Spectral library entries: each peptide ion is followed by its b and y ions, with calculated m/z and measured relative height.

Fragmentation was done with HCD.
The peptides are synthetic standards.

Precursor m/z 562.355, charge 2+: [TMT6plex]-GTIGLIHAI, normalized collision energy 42
	132.102[2.0] <y1+>
	203.139[2.0] <y2+>
	287.192[3.0] <b1+>
	340.198[12.0] <y3+>
	388.239[13.0] <b2+>
	461.290[3.0] <b7++>
	501.323[11.0] <b3+>
	558.345[82.0] <b4+>
	671.429[100.0] <b5+>
	784.513[35.0] <b6+>

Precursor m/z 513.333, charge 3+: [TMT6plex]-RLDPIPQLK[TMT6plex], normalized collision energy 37
	193.639[2.0] <b1++>
	307.695[100.0] <b3++>
	356.221[9.0] <b4++>
	357.739[9.0] <y4++>
	376.276[13.0] <y1+>
	386.271[2.0] <b1+>
	412.763[8.0] <b5++>
	461.290[2.0] <b6++>
	489.360[16.0] <y2+>
	525.319[2.0] <b7++>
	614.382[9.0] <b3+>
	617.418[7.0] <y3+>
	714.471[34.0] <y4+>
	824.519[5.0] <b5+>
	924.608[9.0] <y6+>

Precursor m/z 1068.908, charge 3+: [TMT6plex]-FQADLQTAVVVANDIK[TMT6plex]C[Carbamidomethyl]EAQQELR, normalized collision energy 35
	175.119[24.3] <y1+>
	288.203[35.1] <y2+>
	377.239[32.4] <b1+>
	417.246[5.4] <y3+>
	505.297[35.1] <b2+>
	545.304[8.1] <y4+>
	576.334[18.9] <b3+>
	673.363[8.1] <y5+>
	691.361[100.0] <b4+>
	695.869[8.1] <y9++>
	744.400[27.0] <y6+>
	752.411[62.2] <y10++>
	804.445[40.6] <b5+>
	809.925[8.1] <y11++>
	866.946[10.8] <y12++>
	873.442[8.1] <y7+>
	902.465[13.5] <y13++>
	932.504[37.8] <b6+>
	951.999[13.5] <y14++>
	1001.533[10.8] <y15++>
	1051.067[5.4] <y16++>
	1086.586[24.3] <y17++>
	1104.589[35.1] <b8+>
	1137.110[10.8] <y18++>
	1166.640[2.7] <b17++>
	1201.139[8.1] <y19++>
	1203.657[32.4] <b9+>
	1231.162[5.4] <b18++>
	1257.681[16.2] <y20++>
	1266.680[2.7] <b19++>
	1302.725[21.6] <b10+>
	1315.194[5.4] <y21++>
	1330.710[5.4] <b20++>
	1350.713[8.1] <y22++>
	1390.731[16.2] <y9+>
	1401.794[13.5] <b11+>
	1459.260[5.4] <b22++>
	1472.831[2.7] <b12+>
	1503.815[16.2] <y10+>
	1515.802[10.8] <b23++>
	1618.842[8.1] <y11+>
	1701.901[10.8] <b14+>
	1732.885[13.5] <y12+>
	1803.922[21.6] <y13+>
	1902.990[16.2] <y14+>